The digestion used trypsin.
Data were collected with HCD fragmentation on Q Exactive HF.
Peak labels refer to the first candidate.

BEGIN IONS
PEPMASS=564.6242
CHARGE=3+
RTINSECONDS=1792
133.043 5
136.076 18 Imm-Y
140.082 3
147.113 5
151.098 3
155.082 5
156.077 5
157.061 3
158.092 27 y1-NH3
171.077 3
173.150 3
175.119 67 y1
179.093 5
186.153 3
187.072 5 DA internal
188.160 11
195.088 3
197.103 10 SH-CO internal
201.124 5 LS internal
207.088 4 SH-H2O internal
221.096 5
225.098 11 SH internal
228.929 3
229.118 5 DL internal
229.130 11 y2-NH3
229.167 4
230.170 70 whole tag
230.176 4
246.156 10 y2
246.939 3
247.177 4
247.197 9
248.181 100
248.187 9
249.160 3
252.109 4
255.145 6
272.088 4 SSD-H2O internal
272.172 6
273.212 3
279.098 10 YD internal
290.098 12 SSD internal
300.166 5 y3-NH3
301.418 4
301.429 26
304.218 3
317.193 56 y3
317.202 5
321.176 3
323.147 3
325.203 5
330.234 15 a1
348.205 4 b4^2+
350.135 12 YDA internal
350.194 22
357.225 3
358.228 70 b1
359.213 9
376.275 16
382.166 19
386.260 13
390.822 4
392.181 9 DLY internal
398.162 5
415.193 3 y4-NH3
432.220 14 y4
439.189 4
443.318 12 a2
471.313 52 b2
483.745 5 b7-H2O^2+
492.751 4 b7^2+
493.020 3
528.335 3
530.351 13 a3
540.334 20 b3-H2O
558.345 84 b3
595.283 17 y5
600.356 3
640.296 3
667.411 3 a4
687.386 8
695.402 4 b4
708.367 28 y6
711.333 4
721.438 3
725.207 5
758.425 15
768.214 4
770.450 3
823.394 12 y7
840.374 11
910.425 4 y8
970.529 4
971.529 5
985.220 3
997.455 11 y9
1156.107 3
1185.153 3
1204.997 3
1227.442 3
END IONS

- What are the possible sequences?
  [TMT6plex]-QLSHSSDLYDAAR, secure, 99%
Looks chimeric with: [TMT6plex]-ELQSAVPR, 2+, precursor 564.83. Ions: 272.17 [y2], 600.36 [b3], 687.39 [b4], 758.43 [b5], 770.45 [y7]